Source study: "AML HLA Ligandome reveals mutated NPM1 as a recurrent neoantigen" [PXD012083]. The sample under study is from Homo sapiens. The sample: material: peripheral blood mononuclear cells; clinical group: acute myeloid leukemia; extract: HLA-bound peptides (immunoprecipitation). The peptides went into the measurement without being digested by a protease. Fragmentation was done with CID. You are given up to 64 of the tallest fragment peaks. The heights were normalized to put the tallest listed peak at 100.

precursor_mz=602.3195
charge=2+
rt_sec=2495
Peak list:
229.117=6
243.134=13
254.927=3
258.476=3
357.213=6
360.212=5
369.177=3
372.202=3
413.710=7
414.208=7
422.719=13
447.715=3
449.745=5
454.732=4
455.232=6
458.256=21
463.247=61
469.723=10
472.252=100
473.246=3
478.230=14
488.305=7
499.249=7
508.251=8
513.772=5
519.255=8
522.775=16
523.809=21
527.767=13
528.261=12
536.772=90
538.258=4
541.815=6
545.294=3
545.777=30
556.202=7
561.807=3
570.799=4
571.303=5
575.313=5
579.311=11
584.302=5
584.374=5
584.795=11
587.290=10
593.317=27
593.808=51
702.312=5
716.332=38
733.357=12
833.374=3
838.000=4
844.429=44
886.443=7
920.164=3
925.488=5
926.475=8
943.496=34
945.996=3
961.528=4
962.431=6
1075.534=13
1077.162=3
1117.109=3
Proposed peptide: NTRTNEKVEL
Confidence: 99%
Not ruled out: none
Formula: C49H86N16O19
Monoisotopic mass: 1202.6255 Da
Explained intensity: 66%
Backbone bonds with an ion: 8 of 9
Taxon: Homo sapiens
Measured neutral mass: 1202.624 Da
Stretches of unproven order: T2-R3
Ions assigned:
- b8^2+, 472.25
- b9^2+, 536.77
- b8-18^2+, 463.25
- prec-17^2+, 593.81
- b7, 844.43
- b6, 716.33
- b8, 943.50
- prec-18^2+, 593.32
- y2-18, 243.13
- b9-18^2+, 527.77
- b7^2+, 422.72
- b9-17^2+, 528.26
- b5, 587.29
- b8-17, 926.48
- y4, 488.31
- b7-17^2+, 414.21
- b7-18^2+, 413.71
- int(VE), 229.12
- b4-18, 455.23
- int(EKV), 357.21
- b8-18, 925.49
- y3, 360.21
- b4, 473.25
- y9^2+, 545.29
- b3, 372.20